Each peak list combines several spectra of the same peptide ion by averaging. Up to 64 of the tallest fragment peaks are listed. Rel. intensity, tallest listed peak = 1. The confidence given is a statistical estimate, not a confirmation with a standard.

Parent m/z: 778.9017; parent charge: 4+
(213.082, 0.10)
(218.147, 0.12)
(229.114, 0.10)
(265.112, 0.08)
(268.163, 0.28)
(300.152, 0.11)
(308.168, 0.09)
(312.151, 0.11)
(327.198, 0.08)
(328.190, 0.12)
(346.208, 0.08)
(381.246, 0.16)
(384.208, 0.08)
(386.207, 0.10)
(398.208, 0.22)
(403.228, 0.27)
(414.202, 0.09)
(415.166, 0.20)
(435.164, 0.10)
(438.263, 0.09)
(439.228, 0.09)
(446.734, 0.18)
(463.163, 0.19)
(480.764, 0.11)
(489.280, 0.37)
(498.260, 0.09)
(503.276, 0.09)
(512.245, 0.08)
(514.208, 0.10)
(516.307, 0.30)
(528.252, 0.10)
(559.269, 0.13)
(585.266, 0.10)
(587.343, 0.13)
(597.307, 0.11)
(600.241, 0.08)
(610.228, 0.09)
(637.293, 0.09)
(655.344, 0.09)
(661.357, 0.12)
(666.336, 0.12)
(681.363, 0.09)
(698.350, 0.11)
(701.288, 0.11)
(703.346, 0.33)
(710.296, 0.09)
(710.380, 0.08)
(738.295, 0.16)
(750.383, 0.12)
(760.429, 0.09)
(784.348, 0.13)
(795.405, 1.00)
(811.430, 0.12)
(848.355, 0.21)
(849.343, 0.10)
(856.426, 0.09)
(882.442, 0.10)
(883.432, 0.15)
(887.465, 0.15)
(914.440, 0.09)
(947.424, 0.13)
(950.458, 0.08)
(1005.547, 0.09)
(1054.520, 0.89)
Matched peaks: int PD 213.082; y2 218.147; b3 268.163; int ELG 300.152; int PDV 312.151; y3-H2O 328.190; y3 346.208; b4 381.246; y4-NH3 386.207; y4 403.228; int GGWN 415.166; b5 438.263; y14^3+ 503.276; int PDVSD 514.208; y5 516.307; y6 587.343; b7 681.363; y20^3+ 703.346; b8 795.405; y9 887.465; b10 1005.547; y20^2+ 1054.520
Rank 1: GPLLGGWNPIPDVSDSHIQELGGWALGQAK (90%)
Calculated monoisotopic mass: 3111.5778 Da
Matched intensity: 50%
Backbone bonds with an ion: 13 of 29

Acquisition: This sample is of Zea mays origin. The data were collected using CID fragmentation.